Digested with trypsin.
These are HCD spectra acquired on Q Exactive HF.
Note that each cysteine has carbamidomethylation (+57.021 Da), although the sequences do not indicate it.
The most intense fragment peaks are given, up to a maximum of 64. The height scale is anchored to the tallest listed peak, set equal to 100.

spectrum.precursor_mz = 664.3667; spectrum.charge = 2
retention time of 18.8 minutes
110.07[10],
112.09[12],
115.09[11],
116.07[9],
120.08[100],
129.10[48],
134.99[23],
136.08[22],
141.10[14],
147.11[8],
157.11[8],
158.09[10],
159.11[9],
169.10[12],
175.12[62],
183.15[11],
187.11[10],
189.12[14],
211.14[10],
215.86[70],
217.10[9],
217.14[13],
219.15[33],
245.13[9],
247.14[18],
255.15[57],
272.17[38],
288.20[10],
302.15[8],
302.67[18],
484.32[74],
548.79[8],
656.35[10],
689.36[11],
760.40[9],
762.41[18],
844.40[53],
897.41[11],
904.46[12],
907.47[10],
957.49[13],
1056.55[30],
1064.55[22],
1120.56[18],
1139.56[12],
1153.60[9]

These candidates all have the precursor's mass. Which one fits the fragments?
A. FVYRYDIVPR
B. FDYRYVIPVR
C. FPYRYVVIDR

Candidate A. Matches (b and y ions) = 9 for A, 5 for B and 3 for C.

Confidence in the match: 99%
Peaks accounted for:
- imm R-NH3, 112.09
- imm F, 120.08
- imm Y, 136.08
- y1-H2O, 157.11
- y1-NH3, 158.09
- y1, 175.12
- a2, 219.15
- b2, 247.14
- y2-NH3, 255.15
- y2, 272.17
- y4, 484.32
- y6, 762.41
- b6, 844.40
- b7, 957.49
- b8, 1056.55
- y8-NH3, 1064.55
- b9, 1153.60